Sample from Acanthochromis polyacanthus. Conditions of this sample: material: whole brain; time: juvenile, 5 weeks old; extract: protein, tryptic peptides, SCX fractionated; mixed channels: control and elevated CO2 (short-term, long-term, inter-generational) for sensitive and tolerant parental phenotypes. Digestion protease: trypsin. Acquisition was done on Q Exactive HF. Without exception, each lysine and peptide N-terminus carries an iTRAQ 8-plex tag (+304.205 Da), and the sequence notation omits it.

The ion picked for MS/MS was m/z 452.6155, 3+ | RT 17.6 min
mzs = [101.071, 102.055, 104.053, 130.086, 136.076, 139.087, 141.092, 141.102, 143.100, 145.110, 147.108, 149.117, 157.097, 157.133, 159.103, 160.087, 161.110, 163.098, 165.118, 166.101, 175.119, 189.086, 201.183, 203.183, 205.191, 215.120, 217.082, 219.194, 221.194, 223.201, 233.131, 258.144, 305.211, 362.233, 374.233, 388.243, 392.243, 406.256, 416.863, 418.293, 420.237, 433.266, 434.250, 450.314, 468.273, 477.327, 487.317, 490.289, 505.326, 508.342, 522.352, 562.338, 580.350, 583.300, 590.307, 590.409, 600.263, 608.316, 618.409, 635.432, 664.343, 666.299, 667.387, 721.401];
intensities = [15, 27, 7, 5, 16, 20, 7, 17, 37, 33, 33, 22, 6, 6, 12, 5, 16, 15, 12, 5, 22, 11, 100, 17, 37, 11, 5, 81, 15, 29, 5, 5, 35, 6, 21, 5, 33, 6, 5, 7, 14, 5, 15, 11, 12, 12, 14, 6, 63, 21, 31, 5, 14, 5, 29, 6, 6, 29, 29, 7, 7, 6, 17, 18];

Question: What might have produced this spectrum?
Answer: SLLASEK
Assignment confidence: 0.90

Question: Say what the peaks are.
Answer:
- b2, 505.326
- tag ion, 305.211
- b1, 392.243
- b3, 618.409
- imm. E, 102.055
- y4-NH3, 721.401
- y3, 667.387
- b2-H2O, 487.317
- y2, 580.350
- a2, 477.327
- a3, 590.409
- y2-H2O, 562.338